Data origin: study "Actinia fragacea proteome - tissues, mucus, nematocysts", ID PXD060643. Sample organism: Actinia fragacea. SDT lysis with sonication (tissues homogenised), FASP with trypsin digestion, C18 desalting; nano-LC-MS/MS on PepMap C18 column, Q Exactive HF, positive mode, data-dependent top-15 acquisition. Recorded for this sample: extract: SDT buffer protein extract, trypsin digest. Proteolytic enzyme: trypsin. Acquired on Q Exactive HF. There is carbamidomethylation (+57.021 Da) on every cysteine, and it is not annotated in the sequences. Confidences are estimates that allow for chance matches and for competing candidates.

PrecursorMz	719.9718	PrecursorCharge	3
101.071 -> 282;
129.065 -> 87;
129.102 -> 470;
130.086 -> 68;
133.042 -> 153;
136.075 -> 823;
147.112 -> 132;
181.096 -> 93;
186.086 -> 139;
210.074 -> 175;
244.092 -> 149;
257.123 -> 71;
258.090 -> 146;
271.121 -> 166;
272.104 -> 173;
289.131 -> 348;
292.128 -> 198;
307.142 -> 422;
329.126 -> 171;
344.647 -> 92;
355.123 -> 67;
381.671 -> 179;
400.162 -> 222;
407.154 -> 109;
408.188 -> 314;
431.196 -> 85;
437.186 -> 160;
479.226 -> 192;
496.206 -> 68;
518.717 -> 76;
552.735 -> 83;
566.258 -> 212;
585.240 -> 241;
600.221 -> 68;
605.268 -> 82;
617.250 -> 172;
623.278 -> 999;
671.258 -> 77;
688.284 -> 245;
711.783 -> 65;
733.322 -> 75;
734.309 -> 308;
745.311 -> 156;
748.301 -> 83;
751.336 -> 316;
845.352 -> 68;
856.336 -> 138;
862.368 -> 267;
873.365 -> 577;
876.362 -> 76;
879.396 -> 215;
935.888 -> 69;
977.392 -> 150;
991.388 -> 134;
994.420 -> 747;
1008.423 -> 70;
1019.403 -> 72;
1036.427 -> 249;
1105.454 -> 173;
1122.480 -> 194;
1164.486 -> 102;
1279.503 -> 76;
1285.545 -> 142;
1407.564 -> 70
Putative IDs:
1. CKPCAAGQYQDQQGSATCK - secure
Modifications: only the fixed ones | Formula: C85H136N28O32S3 | Calculated monoisotopic mass: 2156.9038 Da | Bonds covered: 15 of 18 | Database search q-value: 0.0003 | Observed mass: 2156.894 Da
Fragment matches: Q immonium (101.071) | internal AG (129.065) | y1-H2O (129.102) | y1-NH3 (130.086) | a1 (133.042) | Y immonium (136.075) | y1 (147.112) | internal GQ (186.086) | internal QD (244.092) | internal QQ (257.123) | internal PC (258.090) | b2-H2O (271.121) | b2-NH3 (272.104) | b2 (289.131) | internal QY (292.128) | y2 (307.142) | internal PCA (329.126) | b6++ (344.647) | internal PCAA (400.162) | internal YQD (407.154) | y3 (408.188) | y8-H2O++ (431.196) | b8++ (437.186) | y4 (479.226) | b9++ (518.717) | y10-H2O++ (552.735) | y5 (566.258) | internal PCAAGQ (585.240) | b5-NH3 (600.221) | y6-H2O (605.268) | b5 (617.250) | y6 (623.278) | b6-NH3 (671.258) | b6 (688.284) | y7-H2O (733.322) | y7-NH3 (734.309) | b7 (745.311) | y7 (751.336) | b8-NH3 (856.336) | y8-NH3 (862.368) | b8 (873.365) | y8 (879.396) | y9-NH3 (977.392) | y9 (994.420) | b9-NH3 (1019.403) | b9 (1036.427) | y10-NH3 (1105.454) | y10 (1122.480) | b10 (1164.486) | b11 (1279.503) | y11 (1285.545) | b12 (1407.564)